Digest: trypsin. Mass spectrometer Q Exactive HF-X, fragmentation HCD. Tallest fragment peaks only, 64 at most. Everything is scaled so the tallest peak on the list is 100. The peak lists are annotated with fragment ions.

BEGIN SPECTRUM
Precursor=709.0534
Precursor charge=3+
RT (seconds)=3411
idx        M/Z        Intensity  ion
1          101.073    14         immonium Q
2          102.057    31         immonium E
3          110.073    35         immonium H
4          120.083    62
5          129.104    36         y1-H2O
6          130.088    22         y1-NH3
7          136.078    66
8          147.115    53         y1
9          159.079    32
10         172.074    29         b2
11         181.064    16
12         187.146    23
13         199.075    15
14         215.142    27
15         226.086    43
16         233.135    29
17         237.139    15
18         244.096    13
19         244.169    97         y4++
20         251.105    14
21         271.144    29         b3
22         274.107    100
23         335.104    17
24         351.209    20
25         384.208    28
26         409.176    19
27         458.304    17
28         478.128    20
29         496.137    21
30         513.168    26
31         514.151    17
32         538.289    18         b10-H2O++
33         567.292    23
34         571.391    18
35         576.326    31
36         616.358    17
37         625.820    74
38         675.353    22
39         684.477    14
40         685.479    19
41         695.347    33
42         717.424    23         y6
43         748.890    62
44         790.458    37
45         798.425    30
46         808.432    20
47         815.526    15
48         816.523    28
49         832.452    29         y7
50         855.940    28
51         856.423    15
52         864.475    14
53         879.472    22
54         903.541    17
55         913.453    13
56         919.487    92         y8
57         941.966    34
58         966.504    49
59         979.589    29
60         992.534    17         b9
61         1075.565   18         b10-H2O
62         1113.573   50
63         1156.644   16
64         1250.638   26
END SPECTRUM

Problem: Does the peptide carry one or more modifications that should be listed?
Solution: Negative.

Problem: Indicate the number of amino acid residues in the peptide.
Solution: Its length is 19 residues.

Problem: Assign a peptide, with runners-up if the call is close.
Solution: NGVQTHLLETLSDTEQLVK [confident, 99%]
Further peaks fit a co-eluting peptide: ENGDDVFVHFSAIQSEGFK/3 at m/z 709.34, with 244.096 = b2, 351.209 = y3, 695.347 = y6, 808.432 = y7, 879.472 = y8, 966.504 = y9, 1113.573 = y10, 1250.638 = y11